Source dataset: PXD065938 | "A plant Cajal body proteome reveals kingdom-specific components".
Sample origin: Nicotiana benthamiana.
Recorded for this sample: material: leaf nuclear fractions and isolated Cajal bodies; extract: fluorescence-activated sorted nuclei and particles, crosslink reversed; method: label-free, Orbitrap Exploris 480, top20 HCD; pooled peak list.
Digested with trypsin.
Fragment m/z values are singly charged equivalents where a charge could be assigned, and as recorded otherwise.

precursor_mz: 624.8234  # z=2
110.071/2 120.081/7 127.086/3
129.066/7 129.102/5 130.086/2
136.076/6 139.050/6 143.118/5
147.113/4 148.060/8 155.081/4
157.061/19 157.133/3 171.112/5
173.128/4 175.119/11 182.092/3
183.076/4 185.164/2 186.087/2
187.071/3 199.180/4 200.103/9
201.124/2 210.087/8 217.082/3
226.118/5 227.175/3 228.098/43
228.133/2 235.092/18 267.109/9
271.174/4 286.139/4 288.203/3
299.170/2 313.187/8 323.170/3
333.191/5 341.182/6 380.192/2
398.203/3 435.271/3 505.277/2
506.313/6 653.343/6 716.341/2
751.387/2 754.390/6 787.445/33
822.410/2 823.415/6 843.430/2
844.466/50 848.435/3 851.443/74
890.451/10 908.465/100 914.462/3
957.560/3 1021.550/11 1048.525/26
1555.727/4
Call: (ac)-GGALGPTM(ox)AFLR [favoured]
Fragment matches: y1 = 175.119, y2 = 288.203, y3 = 435.271, y4 = 506.313, y5 = 653.343, y6 = 754.390, y7 = 851.443, y8 = 908.465, y9 = 1021.550, b2 = 157.061, b3 = 228.098, b4 = 341.182, b5 = 398.203, y2-17 = 271.174, y7-64 = 787.445, y8-64 = 844.466, y8-18 = 890.451, b2-18 = 139.050, b3-18 = 210.087, b4-18 = 323.170, b5-18 = 380.192, a2 = 129.066, a3 = 200.103, a4 = 313.187, GP-28 internal = 127.086, LG-28 internal = 143.118, GP internal = 155.081, LG internal = 171.112, GALG internal = 299.170, immonium F = 120.081